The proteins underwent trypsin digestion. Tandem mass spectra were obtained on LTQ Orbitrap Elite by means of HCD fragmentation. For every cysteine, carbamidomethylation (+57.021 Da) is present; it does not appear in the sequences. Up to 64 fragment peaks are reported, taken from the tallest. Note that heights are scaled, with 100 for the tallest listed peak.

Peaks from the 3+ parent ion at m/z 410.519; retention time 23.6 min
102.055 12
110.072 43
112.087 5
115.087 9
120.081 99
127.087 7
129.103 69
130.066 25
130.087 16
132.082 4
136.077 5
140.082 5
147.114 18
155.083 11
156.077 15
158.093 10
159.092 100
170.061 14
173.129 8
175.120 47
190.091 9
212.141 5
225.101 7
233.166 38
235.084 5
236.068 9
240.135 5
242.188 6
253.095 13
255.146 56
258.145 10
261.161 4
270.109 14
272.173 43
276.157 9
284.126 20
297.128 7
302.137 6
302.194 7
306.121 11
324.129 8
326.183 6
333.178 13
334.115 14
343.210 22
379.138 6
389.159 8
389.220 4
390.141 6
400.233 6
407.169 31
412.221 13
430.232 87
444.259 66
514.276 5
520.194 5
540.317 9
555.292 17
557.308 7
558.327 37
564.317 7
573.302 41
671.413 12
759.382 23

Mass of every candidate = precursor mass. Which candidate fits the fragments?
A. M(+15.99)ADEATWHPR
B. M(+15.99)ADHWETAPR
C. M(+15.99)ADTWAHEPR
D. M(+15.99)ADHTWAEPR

Selected: B, M(+15.99)ADHWETAPR. Ion matches (b and y): 2 for A, 6 for B, 2 for C and 3 for D.

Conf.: 0.99
What each peak is:
175.120	y1
272.173	y2
343.210	y3
444.259	y4
573.302	y5
759.382	y6
158.093	y1-NH3
255.146	y2-NH3
326.183	y3-NH3
555.292	y5-H2O
155.083	b2-CH4SO
270.109	b3-CH4SO
407.169	b4-CH4SO
284.126	internal-ETA-H2O
302.137	internal-ETA
324.129	internal-ADH
102.055	immonium E
110.072	immonium H
112.087	immonium R-NH3
159.092	immonium W